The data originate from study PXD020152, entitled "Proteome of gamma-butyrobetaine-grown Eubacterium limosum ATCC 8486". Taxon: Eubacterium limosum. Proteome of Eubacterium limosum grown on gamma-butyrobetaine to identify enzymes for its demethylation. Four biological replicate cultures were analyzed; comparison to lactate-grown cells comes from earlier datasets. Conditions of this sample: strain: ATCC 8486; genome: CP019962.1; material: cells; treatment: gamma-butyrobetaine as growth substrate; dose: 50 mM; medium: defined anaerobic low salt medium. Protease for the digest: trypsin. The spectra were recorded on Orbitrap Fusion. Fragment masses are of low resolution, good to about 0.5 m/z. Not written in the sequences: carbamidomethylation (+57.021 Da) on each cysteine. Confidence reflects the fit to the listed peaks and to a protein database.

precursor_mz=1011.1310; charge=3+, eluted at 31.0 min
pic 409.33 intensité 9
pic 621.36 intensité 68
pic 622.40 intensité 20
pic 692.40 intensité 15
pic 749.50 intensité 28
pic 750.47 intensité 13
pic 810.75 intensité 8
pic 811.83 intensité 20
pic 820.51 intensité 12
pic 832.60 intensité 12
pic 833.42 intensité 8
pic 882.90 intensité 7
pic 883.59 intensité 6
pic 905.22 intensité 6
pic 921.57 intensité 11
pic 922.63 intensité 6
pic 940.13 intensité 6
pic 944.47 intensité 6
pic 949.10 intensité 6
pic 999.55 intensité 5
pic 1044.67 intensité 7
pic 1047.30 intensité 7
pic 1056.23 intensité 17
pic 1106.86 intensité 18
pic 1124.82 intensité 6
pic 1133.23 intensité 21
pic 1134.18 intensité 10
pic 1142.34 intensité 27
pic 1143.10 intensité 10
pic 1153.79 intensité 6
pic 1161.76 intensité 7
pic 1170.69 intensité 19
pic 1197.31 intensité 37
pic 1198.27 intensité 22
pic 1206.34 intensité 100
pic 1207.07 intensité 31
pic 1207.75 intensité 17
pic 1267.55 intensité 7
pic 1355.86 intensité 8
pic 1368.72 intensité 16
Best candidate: EMAHDDNMPILTPTSTAADVTAGAPN[+0.9840]SFR
ID confidence: 0.85
Could also be: anything else, probability 0.15
Modifications: deamidation on N26; Theoretical neutral mass: 3030.3699 Da; Precursor error: +0.4 ppm; Cleavages seen: 11 of 28; Protein: ABC transporter substrate-binding protein (B2M23_08740, A0AAC9W369); Location: 121-149; Taxon: Eubacterium limosum; Measured neutral mass: 3030.371 Da
Annotated peaks:
pic 409.33 intensité 9 = y3+
pic 621.36 intensité 68 = y5+
pic 622.40 intensité 20 = y5+ isotope
pic 692.40 intensité 15 = y6+
pic 749.50 intensité 28 = y7+
pic 750.47 intensité 13 = y7+ isotope
pic 810.75 intensité 8 = ?
pic 811.83 intensité 20 = ?
pic 820.51 intensité 12 = y8+
pic 832.60 intensité 12 = y17++
pic 833.42 intensité 8 = ?
pic 882.90 intensité 7 = y18++
pic 883.59 intensité 6 = ?
pic 905.22 intensité 6 = ?
pic 921.57 intensité 11 = y9+
pic 922.63 intensité 6 = y9+ isotope
pic 940.13 intensité 6 = ?
pic 944.47 intensité 6 = b8+
pic 949.10 intensité 6 = b18++
pic 999.55 intensité 5 = ?
pic 1044.67 intensité 7 = y21++
pic 1047.30 intensité 7 = b20-H2O++
pic 1056.23 intensité 17 = b20++
pic 1106.86 intensité 18 = b21++
pic 1124.82 intensité 6 = ?
pic 1133.23 intensité 21 = b22-H2O++
pic 1134.18 intensité 10 = ?
pic 1142.34 intensité 27 = b22++
pic 1143.10 intensité 10 = ?
pic 1153.79 intensité 6 = ?
pic 1161.76 intensité 7 = b23-H2O++
pic 1170.69 intensité 19 = b23++
pic 1197.31 intensité 37 = b24-H2O++
pic 1198.27 intensité 22 = ?
pic 1206.34 intensité 100 = b24++
pic 1207.07 intensité 31 = ?
pic 1207.75 intensité 17 = ?
pic 1267.55 intensité 7 = b11+
pic 1355.86 intensité 8 = b27++
pic 1368.72 intensité 16 = b12+